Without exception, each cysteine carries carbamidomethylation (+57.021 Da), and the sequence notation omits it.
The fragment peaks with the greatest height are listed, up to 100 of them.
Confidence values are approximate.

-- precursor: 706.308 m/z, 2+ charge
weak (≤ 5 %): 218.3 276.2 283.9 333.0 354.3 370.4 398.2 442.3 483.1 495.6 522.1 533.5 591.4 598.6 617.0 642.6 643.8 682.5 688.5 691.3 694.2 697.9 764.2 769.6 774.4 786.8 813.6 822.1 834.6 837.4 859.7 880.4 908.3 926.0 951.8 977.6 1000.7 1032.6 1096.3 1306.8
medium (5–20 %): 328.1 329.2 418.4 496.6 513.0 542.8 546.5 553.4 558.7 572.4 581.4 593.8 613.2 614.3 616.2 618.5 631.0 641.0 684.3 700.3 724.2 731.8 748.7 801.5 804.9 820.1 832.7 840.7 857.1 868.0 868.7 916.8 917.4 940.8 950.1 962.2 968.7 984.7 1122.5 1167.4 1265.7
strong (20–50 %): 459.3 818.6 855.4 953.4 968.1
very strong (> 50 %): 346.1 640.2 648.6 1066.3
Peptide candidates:
- [+42.0106]-S[+79.9663]GDNDTQLIQAK - high
Explained intensity: 32% | Observed mass: 1410.601 Da | Stretches of unproven order: S1-N4, A11-K12
Identified fragments:
mz,ion
218.3,y2
346.1,y3
459.3,y4
572.4,y5
700.3,y6
801.5,y7
916.8,y8
953.4,b8
1066.3,b9
329.2,y3-NH3
442.3,y4-NH3
398.2,b4-H3PO4
513.0,b5-H3PO4
694.2,b6-H2O
855.4,b8-H3PO4
1167.4,b11-H3PO4

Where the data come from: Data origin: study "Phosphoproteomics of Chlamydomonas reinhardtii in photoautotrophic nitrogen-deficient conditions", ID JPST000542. The study asks which phosphorylation events depend on the kinase TAR1 in Chlamydomonas reinhardtii under photoautotrophic nitrogen-deficient conditions with air containing 5% CO2. Wild type, the tar1-1 mutant and a third line (C1, probably a complemented line) were sampled at 0, 0.5 and 6 h, with four replicates each, for phosphoproteomics. Recorded for this sample: organism: Chlamydomonas reinhardtii; material: cells; genotype: tar1-1 mutant; medium: photoautotrophic, nitrogen-deficient, air with 5% CO2. Digested with trypsin. The mass spectrometer was LTQ Orbitrap. Fragment m/z values are accurate only to about 0.5.